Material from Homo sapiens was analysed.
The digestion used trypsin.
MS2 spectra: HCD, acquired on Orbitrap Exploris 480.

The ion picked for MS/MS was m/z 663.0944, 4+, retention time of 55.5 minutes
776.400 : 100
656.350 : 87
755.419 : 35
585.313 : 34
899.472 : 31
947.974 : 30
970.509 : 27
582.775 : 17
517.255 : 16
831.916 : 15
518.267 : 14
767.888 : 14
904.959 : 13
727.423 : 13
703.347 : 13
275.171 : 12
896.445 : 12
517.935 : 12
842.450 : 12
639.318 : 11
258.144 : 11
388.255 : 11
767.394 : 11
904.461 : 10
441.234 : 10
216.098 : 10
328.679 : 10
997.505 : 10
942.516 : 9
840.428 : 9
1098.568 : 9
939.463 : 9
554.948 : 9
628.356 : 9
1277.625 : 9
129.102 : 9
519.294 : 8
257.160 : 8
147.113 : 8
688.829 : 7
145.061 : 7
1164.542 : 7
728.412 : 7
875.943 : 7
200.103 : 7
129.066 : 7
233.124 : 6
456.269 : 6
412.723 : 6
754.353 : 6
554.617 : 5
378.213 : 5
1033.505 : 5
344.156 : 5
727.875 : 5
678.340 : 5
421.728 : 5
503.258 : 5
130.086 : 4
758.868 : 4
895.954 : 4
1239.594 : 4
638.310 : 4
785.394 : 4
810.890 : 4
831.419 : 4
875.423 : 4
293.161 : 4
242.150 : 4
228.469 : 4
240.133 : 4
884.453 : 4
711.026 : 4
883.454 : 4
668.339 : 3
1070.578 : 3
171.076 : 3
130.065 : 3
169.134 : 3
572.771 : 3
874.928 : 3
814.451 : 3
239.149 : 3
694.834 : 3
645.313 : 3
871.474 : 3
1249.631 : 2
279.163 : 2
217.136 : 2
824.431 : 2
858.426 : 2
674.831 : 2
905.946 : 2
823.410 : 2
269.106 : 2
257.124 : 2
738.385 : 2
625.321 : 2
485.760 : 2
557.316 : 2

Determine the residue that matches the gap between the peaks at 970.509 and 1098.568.
The interval measures 128.059 and matches glutamine (Q), residue mass 128.059.

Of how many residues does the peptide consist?
Number of residues: 23.

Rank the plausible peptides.
RLWEAVSGAQPVGREEVEHMIQK
Estimated confidence: near certain

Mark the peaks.
y1 = 147.113; y2 = 275.171; y3 = 388.255; y4 = 519.294; y6 = 785.394; y11^2+ = 678.340; y12^2+ = 727.875; y13^2+ = 776.400; y13^3+ = 517.935; y14^2+ = 840.428; y15^2+ = 875.943; y16^2+ = 904.461; y17^2+ = 947.974; b3 = 456.269; b4 = 585.313; b4^2+ = 293.161; b5 = 656.350; b5^2+ = 328.679; b6 = 755.419; b6^2+ = 378.213; b7 = 842.450; b7^2+ = 421.728; b8 = 899.472; b9 = 970.509; b9^2+ = 485.760; b10 = 1098.568; b16^2+ = 883.454; b18^2+ = 997.505; b19^3+ = 711.026; y1-H2O = 129.102; y1-NH3 = 130.086; y2-H2O = 257.160; y2-NH3 = 258.144; y13-NH3^2+ = 767.888; y14-H2O^2+ = 831.419; y14-NH3^2+ = 831.916; y17-NH3^2+ = 939.463; b5-NH3 = 639.318; b6-NH3 = 738.385; b7-H2O^2+ = 412.723; b8-H2O^2+ = 441.234; a4 = 557.316; a5 = 628.356; a6 = 727.423; a7 = 814.451; a8 = 871.474; a9 = 942.516; a10 = 1070.578; internal GA = 129.066; internal SG = 145.061; internal AQ = 200.103; internal SGA = 216.098; internal IQ = 242.150; internal GAQ = 257.124; internal HM = 269.106; internal SGAQ = 344.156; internal PVGREE = 668.339; y13^3+ isotope = 518.267; y16^2+ isotope = 904.959